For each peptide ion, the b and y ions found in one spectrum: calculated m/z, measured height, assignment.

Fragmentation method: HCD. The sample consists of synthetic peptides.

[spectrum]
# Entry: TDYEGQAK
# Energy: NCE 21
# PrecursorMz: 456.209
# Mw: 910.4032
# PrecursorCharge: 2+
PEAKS
• 147.113 — 3.0 (y1);
• 217.082 — 58.0 (b2);
• 218.150 — 3.0 (y2);
• 348.172 — 13.0 (y6^2+);
• 380.145 — 7.0 (b3);
• 403.230 — 22.0 (y4);
• 405.685 — 3.0 (y7^2+);
• 509.188 — 4.0 (b4);
• 532.273 — 28.0 (y5);
• 695.336 — 100.0 (y6);
• 810.363 — 18.0 (y7)

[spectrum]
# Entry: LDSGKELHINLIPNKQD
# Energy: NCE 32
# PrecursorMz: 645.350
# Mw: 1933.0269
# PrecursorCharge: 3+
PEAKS
• 134.045 — 3.0 (y1);
• 229.118 — 28.0 (b2);
• 262.103 — 19.0 (y2);
• 301.151 — 5.0 (y5^2+);
• 316.150 — 3.0 (b3);
• 373.172 — 3.0 (b4);
• 390.198 — 15.0 (y3);
• 440.730 — 37.0 (b8^2+);
• 497.272 — 15.0 (b9^2+);
• 501.267 — 3.0 (b5);
• 504.241 — 3.0 (y4);
• 554.293 — 69.0 (b10^2+);
• 601.294 — 100.0 (y5);
• 610.835 — 53.0 (b11^2+);
• 630.309 — 8.0 (b6);
• 652.870 — 2.0 (y11^2+);
• 667.377 — 14.0 (b12^2+);
• 714.378 — 15.0 (y6);
• 717.391 — 1.0 (y12^2+);
• 743.393 — 7.0 (b7);
• 772.925 — 4.0 (b14^2+);
• 781.438 — 2.0 (y13^2+);
• 809.949 — 3.0 (y14^2+);
• 827.462 — 3.0 (y7);
• 853.465 — 9.0 (y15^2+);
• 880.452 — 22.0 (b8);
• 910.979 — 5.0 (y16^2+);
• 941.505 — 9.0 (y8);
• 993.536 — 8.0 (b9);
• 1054.589 — 2.0 (y9);
• 1107.579 — 6.0 (b10);
• 1220.663 — 11.0 (b11);
• 1333.747 — 15.0 (b12)

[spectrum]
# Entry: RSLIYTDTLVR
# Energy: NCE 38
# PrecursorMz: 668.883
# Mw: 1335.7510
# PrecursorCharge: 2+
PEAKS
• 175.119 — 80.0 (y1);
• 244.140 — 4.0 (b2);
• 274.187 — 7.0 (y2);
• 357.224 — 4.0 (b3);
• 367.713 — 1.0 (b6^2+);
• 387.271 — 5.0 (y3);
• 425.227 — 1.0 (b7^2+);
• 470.309 — 17.0 (b4);
• 475.751 — 3.0 (b8^2+);
• 488.319 — 100.0 (y4);
• 603.346 — 6.0 (y5);
• 633.372 — 13.0 (b5);
• 704.394 — 11.0 (y6);
• 734.420 — 8.0 (b6);
• 849.446 — 87.0 (b7);
• 867.457 — 28.0 (y7);
• 950.494 — 29.0 (b8);
• 980.541 — 15.0 (y8);
• 1063.578 — 24.0 (b9);
• 1093.625 — 17.0 (y9);
• 1162.647 — 13.0 (b10);
• 1180.657 — 23.0 (y10)

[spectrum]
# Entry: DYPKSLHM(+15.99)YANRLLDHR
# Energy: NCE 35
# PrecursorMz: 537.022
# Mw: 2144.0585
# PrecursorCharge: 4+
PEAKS
• 175.119 — 17.0 (y1);
• 279.098 — 5.0 (b2);
• 312.178 — 100.0 (y2);
• 421.214 — 3.0 (b7^2+);
• 481.242 — 4.0 (y11^3+);
• 497.781 — 3.0 (y8^2+);
• 540.289 — 1.0 (y4);
• 547.947 — 4.0 (y13^3+);
• 579.312 — 7.0 (y9^2+);
• 590.646 — 8.0 (y14^3+);
• 622.997 — 14.0 (y15^3+);
• 652.830 — 5.0 (y10^2+);
• 721.359 — 4.0 (y11^2+);
• 777.902 — 1.0 (y12^2+);
• 821.418 — 7.0 (y13^2+);
• 885.465 — 1.0 (y14^2+)

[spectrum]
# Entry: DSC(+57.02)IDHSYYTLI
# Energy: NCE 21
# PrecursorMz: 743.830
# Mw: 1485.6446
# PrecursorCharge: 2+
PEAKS
• 132.102 — 21.5 (y1);
• 245.186 — 69.2 (y2);
• 346.234 — 18.5 (y3);
• 509.297 — 7.7 (y4);
• 571.216 — 13.8 (b9^2+);
• 621.740 — 100.0 (b10^2+);
• 672.360 — 7.7 (y5);
• 678.282 — 46.1 (b11^2+);
• 978.362 — 24.6 (b8);
• 1141.426 — 44.6 (b9);
• 1242.473 — 66.2 (b10);
• 1355.557 — 18.5 (b11)

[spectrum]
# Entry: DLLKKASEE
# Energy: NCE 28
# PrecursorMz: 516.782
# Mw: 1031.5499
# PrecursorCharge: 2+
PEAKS
• 148.060 — 37.0 (y1);
• 229.118 — 100.0 (b2);
• 277.103 — 7.0 (y2);
• 342.202 — 16.0 (b3);
• 346.185 — 3.0 (y6^2+);
• 364.135 — 8.0 (y3);
• 378.734 — 2.0 (b7^2+);
• 402.727 — 94.0 (y7^2+);
• 435.172 — 4.0 (y4);
• 443.256 — 31.0 (b8^2+);
• 459.269 — 84.0 (y8^2+);
• 470.297 — 2.0 (b4);
• 563.267 — 38.0 (y5);
• 598.392 — 5.0 (b5);
• 669.429 — 10.0 (b6);
• 691.362 — 65.0 (y6);
• 756.461 — 7.0 (b7);
• 804.446 — 59.0 (y7);
• 885.504 — 8.0 (b8)

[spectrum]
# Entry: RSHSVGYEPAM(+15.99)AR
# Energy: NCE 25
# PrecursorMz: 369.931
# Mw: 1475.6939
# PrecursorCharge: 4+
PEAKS
• 175.119 — 8.0 (y1);
• 191.103 — 2.0 (b3^2+);
• 197.099 — 2.0 (y3^2+);
• 234.619 — 7.0 (b4^2+);
• 246.156 — 17.0 (y2);
• 281.144 — 29.0 (y5^2+);
• 284.154 — 7.0 (b5^2+);
• 312.664 — 43.0 (b6^2+);
• 381.199 — 15.0 (b3);
• 393.191 — 54.0 (y3);
• 394.196 — 54.0 (b7^2+);
• 458.717 — 100.0 (b8^2+);
• 464.229 — 28.0 (y4);
• 468.231 — 9.0 (b4);
• 507.244 — 5.0 (b9^2+);
• 542.762 — 2.0 (b10^2+);
• 561.281 — 26.0 (y5);
• 567.300 — 9.0 (b5);
• 624.321 — 32.0 (b6);
• 787.385 — 9.0 (b7);
• 916.427 — 1.0 (b8)